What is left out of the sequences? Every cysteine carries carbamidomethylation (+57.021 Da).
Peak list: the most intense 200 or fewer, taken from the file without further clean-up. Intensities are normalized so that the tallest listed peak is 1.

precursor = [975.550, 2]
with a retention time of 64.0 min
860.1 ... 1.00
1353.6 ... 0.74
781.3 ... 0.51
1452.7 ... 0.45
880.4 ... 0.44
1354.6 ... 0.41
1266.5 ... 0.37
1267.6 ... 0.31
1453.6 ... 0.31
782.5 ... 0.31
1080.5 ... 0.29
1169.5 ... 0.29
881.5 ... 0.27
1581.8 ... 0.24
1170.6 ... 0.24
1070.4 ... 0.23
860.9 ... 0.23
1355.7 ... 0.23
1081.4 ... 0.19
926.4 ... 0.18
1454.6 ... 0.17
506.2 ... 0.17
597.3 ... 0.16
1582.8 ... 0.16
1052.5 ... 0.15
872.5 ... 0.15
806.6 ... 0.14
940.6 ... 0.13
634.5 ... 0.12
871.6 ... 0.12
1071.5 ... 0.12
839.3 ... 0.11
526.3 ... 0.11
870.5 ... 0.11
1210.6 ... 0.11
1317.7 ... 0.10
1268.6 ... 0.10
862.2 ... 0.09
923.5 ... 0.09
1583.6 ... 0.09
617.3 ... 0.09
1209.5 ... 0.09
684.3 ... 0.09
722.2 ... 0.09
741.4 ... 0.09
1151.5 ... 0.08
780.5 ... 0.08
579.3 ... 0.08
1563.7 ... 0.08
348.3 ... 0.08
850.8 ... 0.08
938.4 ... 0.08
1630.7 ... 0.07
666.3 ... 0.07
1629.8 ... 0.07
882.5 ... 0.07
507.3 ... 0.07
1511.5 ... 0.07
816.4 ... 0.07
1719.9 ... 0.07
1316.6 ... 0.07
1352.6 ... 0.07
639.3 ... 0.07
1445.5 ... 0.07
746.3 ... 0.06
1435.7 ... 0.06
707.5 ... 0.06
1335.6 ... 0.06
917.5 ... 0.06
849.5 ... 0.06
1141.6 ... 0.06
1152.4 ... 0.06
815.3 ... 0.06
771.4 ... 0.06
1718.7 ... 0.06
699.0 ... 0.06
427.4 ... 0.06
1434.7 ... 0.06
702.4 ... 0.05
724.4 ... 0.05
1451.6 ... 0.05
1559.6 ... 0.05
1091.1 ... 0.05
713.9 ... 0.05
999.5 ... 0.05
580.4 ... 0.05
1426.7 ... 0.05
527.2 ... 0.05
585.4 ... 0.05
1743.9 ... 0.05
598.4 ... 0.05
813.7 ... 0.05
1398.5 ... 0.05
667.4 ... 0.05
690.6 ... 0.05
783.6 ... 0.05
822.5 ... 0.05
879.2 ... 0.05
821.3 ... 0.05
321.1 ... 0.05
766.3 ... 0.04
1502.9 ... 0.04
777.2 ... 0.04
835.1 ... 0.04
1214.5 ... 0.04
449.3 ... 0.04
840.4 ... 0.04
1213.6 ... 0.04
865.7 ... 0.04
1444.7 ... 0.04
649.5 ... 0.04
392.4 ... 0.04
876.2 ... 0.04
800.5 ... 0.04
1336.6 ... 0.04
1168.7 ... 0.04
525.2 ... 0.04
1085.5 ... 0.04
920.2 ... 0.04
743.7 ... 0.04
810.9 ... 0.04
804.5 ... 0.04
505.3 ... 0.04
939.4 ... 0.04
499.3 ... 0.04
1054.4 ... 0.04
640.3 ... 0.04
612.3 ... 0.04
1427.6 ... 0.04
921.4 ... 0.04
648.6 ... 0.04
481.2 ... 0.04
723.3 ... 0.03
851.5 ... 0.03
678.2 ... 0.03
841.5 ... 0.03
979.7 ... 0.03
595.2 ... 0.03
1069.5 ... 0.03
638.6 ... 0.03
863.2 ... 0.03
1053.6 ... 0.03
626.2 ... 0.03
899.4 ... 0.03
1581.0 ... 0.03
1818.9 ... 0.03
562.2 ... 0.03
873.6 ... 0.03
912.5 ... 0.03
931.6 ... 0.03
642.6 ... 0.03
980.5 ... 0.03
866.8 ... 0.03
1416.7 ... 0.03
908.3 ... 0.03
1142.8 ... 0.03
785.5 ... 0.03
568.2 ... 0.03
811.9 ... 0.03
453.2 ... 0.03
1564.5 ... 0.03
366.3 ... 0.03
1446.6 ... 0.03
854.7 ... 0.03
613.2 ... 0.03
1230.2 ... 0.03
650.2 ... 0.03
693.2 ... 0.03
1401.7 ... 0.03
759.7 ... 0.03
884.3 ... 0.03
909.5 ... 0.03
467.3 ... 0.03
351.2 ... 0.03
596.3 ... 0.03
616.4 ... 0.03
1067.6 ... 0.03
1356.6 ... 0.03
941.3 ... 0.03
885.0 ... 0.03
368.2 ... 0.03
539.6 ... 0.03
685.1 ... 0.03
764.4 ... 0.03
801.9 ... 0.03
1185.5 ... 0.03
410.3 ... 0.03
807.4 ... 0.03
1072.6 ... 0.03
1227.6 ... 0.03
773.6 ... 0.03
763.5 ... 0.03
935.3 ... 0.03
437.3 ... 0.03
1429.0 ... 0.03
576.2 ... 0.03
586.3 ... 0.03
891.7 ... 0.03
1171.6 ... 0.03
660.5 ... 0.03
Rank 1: VK[+4.0251]HEVSGETVVFQGGALGK[+4.0251]
Estimated probability: 0.99
PTMs: a SILAC label on K2 and a SILAC label on K19 | Calculated monoisotopic mass: 1949.0822 Da | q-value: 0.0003 | From protein: Proteasome adapter and scaffold protein ECM29 (ECPAS, Q5VYK3) | Residues: 1038-1056 | Neutral mass: 1949.085 Da | Residues whose order the peaks leave open: T9-V10, G15-A16, L17-K19
Fragment ions:
- y3, 321.1
- b3-H2O, 351.2
- y5, 449.3
- b4-NH3, 481.2
- y6, 506.2
- y6 13C, 507.3
- b5-H2O, 579.3
- b5, 597.3
- b5 13C, 598.4
- y7-NH3, 617.3
- b6-H2O, 666.3
- b6, 684.3
- b7-NH3, 724.4
- b7, 741.4
- y8-NH3, 764.4
- y8, 781.3
- y8 13C, 782.5
- y17(2+), 860.1
- b8, 870.5
- y9, 880.4
- y9 13C, 881.5
- y18(2+), 926.4
- b10-H2O, 1052.5
- b10-H2O 13C, 1053.6
- b10, 1070.4
- b10 13C, 1071.5
- y11, 1080.5
- y11 13C, 1081.4
- b11-H2O, 1151.5
- b11, 1169.5
- b11 13C, 1170.6
- y12, 1209.5
- y13, 1266.5
- y13 13C, 1267.6
- b12, 1316.6
- y14-H2O, 1335.6
- y14, 1353.6
- y14 13C, 1354.6
- b13-H2O, 1426.7
- y15-H2O, 1434.7
- b13, 1444.7
- y15, 1452.7
- y15 13C, 1453.6
- y16, 1581.8
- y16 13C, 1582.8
- b16, 1629.8
- b16 13C, 1630.7

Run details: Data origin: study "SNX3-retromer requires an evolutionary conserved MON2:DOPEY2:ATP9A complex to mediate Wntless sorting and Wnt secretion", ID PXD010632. Organism: Homo sapiens. The study identifies interaction partners of the retromer-associated sorting nexin SNX3 in human cells to understand how SNX3-retromer sorts the Wnt chaperone Wntless. GFP, GFP-SNX3 and GFP-SNX12 expressing RPE-1 cells were SILAC-labelled, immunoisolated with GFP traps, pooled and analysed together in one multiplexed LC-MS/MS dataset. Cleavage enzyme: trypsin. Fragmentation by CID; spectra measured on LTQ Orbitrap Velos. Low-resolution MS/MS; allow 0.5 m/z on fragment masses.